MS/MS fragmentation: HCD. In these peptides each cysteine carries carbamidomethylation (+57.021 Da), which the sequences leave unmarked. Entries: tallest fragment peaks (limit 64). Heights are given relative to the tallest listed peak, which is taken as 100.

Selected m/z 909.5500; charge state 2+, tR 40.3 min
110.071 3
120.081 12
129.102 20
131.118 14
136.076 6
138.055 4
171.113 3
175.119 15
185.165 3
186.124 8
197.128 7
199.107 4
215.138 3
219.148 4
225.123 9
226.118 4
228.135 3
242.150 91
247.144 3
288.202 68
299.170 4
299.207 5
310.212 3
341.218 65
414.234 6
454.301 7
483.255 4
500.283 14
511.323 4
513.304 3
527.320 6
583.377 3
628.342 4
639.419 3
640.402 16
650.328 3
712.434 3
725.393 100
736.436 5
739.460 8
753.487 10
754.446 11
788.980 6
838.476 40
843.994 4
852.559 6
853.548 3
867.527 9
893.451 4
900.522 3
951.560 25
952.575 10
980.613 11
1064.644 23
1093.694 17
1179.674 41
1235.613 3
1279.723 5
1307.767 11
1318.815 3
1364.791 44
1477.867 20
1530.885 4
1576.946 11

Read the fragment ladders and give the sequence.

From precursor m/z 909.5500 and charge 2+, the neutral mass comes to 1817.085 Da.

The y ions, taken from the C-terminus, build up from water plus a proton (19.018):
y1 175.119: +156.101 = R
y2 288.202: +113.083 = L/I
y4 500.283: +212.081 = maybe D + P; order not shown
y5 628.342: +128.059 = Q
y6 725.393: +97.051 = P
y7 838.476: +113.083 = L/I
y8 951.560: +113.084 = L/I
y9 1064.644: +113.084 = L/I
y10 1179.674: +115.030 = D
y11 1307.767: +128.093 = K
y12 1364.791: +57.024 = G
y13 1477.867: +113.076 = L/I
y14 1576.946: +99.079 = V
Last y ion to whole peptide (MH+): 241.15 = maybe L/I + Q; order not shown

b series, N-terminal residue first, counted from a proton (1.007):
b2 242.150: +241.143 = maybe L/I + Q; order not shown
b3 341.218: +99.068 = V
b4 454.301: +113.083 = L/I
b5 511.323: +57.022 = G
b6 639.419: +128.096 = K
b7 754.446: +115.027 = D
b8 867.527: +113.081 = L/I
b9 980.613: +113.086 = L/I
b10 1093.694: +113.081 = L/I
b12 1318.815: +225.121 = maybe P + Q; order not shown
b14 1530.885: +212.070 = maybe D + P; order not shown
Subtracting water and the last b ion from MH+: 269.20 = maybe L/I + R; order not shown

The steps fix [241.143 Da]VLGKDLLLPQ[212.070 Da]LR, where a mass stands for residues that they leave open. I and L are not distinguished.

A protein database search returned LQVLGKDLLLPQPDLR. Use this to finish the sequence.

LQ weighs 241.143, for the gap of 241.143.
PD weighs 212.080, for the gap of 212.070.
Calculated mass 1817.077 Da; observed 1817.085 Da.

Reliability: high, 99%
Ions assigned: {"171.113": "internal-LG", "175.119": "y1", "186.124": "internal-GK", "225.123": "b2-17", "226.118": "internal-PQ", "228.135": "internal-QV", "242.150": "b2", "288.202": "y2", "299.207": "internal-LGK", "341.218": "b3", "414.234": "internal-LGKD", "454.301": "b4", "483.255": "y4-17", "500.283": "y4", "511.323": "b5", "628.342": "y5", "639.419": "b6", "725.393": "y6", "736.436": "b7-18", "754.446": "b7", "788.980": "y14(2+)", "838.476": "y7", "843.994": "y15-18(2+)", "867.527": "b8", "951.560": "y8", "980.613": "b9", "1064.644": "y9", "1093.694": "b10", "1179.674": "y10", "1307.767": "y11", "1318.815": "b12", "1364.791": "y12", "1477.867": "y13", "1530.885": "b14", "1576.946": "y14"}